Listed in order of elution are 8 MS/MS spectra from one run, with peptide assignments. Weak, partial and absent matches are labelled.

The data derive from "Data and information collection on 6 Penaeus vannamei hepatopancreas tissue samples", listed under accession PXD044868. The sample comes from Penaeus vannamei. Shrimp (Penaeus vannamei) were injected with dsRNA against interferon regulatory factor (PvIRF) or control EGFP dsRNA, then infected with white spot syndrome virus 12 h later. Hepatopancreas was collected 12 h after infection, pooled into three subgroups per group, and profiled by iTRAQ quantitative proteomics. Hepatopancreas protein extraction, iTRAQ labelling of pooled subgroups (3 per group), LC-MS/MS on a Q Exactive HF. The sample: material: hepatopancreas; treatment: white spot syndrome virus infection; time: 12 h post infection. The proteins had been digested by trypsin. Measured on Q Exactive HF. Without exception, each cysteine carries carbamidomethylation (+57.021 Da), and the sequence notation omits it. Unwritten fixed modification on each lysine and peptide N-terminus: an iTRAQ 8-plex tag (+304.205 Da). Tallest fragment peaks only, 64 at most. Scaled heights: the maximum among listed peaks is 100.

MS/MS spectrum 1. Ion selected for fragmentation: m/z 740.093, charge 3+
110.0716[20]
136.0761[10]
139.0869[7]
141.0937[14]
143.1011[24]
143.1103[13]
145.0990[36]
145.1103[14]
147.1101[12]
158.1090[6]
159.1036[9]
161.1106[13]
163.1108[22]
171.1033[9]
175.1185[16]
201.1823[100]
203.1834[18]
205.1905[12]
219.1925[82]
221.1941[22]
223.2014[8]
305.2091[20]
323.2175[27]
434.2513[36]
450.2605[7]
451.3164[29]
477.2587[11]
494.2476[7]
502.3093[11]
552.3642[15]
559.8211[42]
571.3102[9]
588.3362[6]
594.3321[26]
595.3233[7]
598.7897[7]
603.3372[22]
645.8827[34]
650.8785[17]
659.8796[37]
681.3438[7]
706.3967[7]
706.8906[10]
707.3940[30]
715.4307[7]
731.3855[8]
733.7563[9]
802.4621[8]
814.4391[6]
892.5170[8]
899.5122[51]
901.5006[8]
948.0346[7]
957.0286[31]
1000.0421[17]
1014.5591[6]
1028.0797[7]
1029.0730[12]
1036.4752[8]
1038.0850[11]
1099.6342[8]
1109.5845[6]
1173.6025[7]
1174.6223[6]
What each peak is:
| m/z | ion |
|---|---|
| 110.07 | Imm-H |
| 136.08 | Imm-Y |
| 305.21 | cleaved tag |
| 434.25 | b1 |
| 450.26 | y5++ |
| 451.32 | y1 |
| 502.31 | b3++ |
| 552.36 | y2 |
| 559.82 | b4++ |
| 571.31 | b2 |
| 594.33 | b5-H2O++ |
| 603.34 | b5++ |
| 650.88 | b6-H2O++ |
| 659.88 | b6++ |
| 715.43 | y3 |
| 733.76 | p-H2O+++ |
| 802.46 | y4 |
| 892.52 | y10++ |
| 899.51 | y5 |
| 1099.63 | y7 |
Call: EHKDSLPSYTK as its M+1 isotope
Conf.: 99%

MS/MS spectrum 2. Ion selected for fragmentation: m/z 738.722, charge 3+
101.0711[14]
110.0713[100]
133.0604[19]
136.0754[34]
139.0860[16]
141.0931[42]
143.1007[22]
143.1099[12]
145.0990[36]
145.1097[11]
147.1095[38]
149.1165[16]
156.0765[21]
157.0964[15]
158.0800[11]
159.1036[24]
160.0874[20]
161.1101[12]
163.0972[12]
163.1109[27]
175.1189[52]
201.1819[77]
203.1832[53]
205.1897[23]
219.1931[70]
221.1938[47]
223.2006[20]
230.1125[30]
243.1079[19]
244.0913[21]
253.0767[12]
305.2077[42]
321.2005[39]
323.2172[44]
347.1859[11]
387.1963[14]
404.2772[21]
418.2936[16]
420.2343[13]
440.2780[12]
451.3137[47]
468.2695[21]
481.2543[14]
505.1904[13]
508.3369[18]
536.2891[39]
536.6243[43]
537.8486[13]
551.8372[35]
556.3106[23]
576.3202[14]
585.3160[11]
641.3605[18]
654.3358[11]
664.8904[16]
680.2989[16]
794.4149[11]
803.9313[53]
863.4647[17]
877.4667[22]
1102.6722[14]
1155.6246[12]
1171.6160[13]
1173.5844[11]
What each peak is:
| m/z | ion |
|---|---|
| 101.07 | Imm-Q |
| 110.07 | Imm-H |
| 133.06 | y1 |
| 136.08 | Imm-Y |
| 243.11 | y2-H2O |
| 244.09 | y2-NH3 |
| 305.21 | cleaved tag |
| 551.84 | b4++ |
| 664.89 | b6++ |
| 803.93 | b8++ |
| 877.47 | b9++ |
| 1102.67 | b4 |
Call: KEVHPEYDFVTQN
Conf.: 65%

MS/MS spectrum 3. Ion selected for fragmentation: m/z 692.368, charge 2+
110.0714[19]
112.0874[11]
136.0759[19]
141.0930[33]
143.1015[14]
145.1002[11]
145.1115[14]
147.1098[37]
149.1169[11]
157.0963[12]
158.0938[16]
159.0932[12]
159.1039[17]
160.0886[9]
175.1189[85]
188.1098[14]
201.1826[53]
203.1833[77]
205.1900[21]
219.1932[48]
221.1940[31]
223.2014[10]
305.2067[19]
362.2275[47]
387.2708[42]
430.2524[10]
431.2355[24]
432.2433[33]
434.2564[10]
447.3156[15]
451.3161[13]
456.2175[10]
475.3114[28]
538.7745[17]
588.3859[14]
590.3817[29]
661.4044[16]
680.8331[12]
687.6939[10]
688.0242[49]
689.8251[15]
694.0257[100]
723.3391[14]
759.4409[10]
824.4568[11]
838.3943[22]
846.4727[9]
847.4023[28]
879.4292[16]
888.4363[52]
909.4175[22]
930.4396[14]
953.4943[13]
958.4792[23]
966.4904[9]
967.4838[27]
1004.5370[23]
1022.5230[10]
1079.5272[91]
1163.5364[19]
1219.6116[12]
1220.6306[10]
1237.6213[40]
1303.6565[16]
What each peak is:
| m/z | ion |
|---|---|
| 112.09 | Imm-R-NH3 |
| 136.08 | Imm-Y |
| 158.09 | y1-NH3 |
| 159.09 | Imm-W |
| 175.12 | y1 |
| 362.23 | b1 |
| 431.24 | y3 |
| 447.32 | a2 |
| 475.31 | b2 |
| 661.40 | b3 |
| 723.34 | y5 |
| 824.46 | b4 |
| 909.42 | y6 |
| 953.49 | b5 |
| 1022.52 | y7 |
Call: GLWYEQQR
Conf.: 98%

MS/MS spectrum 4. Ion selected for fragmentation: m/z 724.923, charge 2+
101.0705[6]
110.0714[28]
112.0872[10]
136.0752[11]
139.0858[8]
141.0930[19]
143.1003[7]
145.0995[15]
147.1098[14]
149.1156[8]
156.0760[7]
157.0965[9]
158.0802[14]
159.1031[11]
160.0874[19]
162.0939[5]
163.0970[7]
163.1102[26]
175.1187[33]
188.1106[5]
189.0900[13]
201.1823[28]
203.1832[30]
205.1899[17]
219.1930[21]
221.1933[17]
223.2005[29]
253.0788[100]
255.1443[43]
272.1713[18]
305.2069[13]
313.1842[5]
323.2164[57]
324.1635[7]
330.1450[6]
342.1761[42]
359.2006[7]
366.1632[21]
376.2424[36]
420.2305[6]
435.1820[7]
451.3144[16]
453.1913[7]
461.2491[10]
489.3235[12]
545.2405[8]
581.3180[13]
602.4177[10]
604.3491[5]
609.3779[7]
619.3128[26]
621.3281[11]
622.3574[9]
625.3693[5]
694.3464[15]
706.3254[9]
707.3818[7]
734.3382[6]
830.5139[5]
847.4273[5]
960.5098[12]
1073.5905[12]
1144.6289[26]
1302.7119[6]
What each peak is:
| m/z | ion |
|---|---|
| 101.07 | Imm-Q |
| 112.09 | Imm-R-NH3 |
| 175.12 | y1 |
| 376.24 | b1 |
| 602.42 | b3 |
| 619.31 | y5 |
| 734.34 | y6 |
| 830.51 | b5 |
| 847.43 | y7 |
| 960.51 | y8 |
| 1073.59 | y9 |
Call: AILIDTTNQR
Conf.: 90%

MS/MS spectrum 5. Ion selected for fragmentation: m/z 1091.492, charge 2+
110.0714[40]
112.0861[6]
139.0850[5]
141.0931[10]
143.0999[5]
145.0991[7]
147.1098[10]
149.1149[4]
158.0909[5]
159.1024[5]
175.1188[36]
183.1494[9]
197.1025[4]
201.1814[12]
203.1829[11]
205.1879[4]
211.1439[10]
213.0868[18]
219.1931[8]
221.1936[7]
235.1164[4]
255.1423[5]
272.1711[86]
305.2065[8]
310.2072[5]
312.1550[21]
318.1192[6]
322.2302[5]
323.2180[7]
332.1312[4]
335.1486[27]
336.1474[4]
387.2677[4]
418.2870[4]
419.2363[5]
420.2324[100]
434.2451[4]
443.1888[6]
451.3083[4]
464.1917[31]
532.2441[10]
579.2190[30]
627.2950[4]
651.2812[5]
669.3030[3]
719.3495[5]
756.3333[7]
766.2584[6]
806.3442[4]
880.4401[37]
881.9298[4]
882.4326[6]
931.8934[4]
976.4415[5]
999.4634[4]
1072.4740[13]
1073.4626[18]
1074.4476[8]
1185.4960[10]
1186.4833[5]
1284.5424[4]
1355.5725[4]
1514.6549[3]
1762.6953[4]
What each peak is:
| m/z | ion |
|---|---|
| 110.07 | Imm-H |
| 312.16 | PDV internal |
| 420.23 | b1 |
| 532.24 | y5 |
| 651.28 | y6-H2O |
| 669.30 | y6 |
| 756.33 | y7 |
| 931.89 | b14++ |
| 1185.50 | b7 |
Call: DPCEYTDVAASHPDVMA
Conf.: 50%

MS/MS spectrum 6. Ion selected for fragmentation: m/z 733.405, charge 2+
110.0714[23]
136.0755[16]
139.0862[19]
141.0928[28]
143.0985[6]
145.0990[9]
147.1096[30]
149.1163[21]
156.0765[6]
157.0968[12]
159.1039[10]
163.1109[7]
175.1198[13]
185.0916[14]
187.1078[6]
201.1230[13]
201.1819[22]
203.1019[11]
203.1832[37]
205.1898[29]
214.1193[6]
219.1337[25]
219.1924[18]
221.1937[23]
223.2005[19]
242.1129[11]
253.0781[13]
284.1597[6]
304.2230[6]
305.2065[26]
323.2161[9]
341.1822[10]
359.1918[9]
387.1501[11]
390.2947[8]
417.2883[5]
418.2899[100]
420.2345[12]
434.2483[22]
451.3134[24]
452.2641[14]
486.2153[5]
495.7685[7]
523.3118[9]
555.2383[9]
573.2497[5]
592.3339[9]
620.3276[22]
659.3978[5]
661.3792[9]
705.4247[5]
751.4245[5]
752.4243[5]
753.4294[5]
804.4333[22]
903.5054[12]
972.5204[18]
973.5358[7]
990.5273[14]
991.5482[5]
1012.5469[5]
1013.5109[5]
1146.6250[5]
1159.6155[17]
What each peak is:
| m/z | ion |
|---|---|
| 201.12 | y2-H2O |
| 219.13 | y2 |
| 359.19 | y4-H2O |
| 387.15 | PSSD internal |
| 390.29 | a1 |
| 418.29 | b1 |
| 486.22 | PSSDV internal |
| 573.25 | PSSDVS internal |
| 804.43 | b5 |
| 903.51 | b6 |
| 972.52 | b7-H2O |
| 990.53 | b7 |
| 1146.63 | b9 |
Call: LPSSDVSVGTTV
Conf.: 99%

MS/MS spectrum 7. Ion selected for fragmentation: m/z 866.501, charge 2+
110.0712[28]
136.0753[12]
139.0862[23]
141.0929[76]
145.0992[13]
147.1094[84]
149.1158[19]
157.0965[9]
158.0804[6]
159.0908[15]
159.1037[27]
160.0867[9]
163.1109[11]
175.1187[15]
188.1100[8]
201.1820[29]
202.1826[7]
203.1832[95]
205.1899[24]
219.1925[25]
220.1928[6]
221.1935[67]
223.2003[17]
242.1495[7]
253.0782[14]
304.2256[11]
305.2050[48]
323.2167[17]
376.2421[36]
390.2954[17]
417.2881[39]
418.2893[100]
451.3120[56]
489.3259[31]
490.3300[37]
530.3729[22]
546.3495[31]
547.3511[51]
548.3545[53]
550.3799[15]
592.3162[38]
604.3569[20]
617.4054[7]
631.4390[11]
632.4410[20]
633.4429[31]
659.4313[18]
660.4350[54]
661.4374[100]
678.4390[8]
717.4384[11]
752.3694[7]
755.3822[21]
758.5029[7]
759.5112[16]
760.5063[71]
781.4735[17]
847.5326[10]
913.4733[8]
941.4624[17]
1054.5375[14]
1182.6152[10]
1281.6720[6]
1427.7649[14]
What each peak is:
| m/z | ion |
|---|---|
| 136.08 | Imm-Y |
| 159.09 | Imm-W |
| 376.24 | b1 |
| 451.31 | y1 |
| 550.38 | y2 |
| 592.32 | b3 |
| 678.44 | y3 |
| 755.38 | b4 |
| 941.46 | b5 |
| 1054.54 | b6 |
| 1182.62 | b7 |
| 1281.67 | b8 |
Call: ATDYWLQVK
Conf.: 85%

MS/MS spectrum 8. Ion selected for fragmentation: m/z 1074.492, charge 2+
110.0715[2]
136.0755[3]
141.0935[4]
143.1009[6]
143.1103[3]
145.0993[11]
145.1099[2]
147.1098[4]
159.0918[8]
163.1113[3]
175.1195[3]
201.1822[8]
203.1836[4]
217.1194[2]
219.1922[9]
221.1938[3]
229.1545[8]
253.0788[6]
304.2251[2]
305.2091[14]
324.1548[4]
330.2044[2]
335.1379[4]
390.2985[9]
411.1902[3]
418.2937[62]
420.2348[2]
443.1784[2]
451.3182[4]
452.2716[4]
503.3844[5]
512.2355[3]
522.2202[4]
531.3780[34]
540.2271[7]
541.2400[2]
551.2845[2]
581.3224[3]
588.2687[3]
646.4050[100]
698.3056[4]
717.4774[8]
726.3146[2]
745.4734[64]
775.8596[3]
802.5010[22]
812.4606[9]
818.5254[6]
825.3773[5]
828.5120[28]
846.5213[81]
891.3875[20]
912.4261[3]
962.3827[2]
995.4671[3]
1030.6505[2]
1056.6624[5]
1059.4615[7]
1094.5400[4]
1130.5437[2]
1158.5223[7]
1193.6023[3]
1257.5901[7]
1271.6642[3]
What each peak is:
| m/z | ion |
|---|---|
| 159.09 | Imm-W |
| 581.32 | b2 |
| 825.38 | b4 |
| 891.39 | y7 |
| 912.43 | b5 |
| 995.47 | b6-CH4SO |
| 1059.46 | b6 |
| 1158.52 | b7 |
| 1193.60 | b8-CH4SO |
| 1257.59 | b8 |
Call: FEEDSM(ox)VVPPESEWF
Conf.: 80%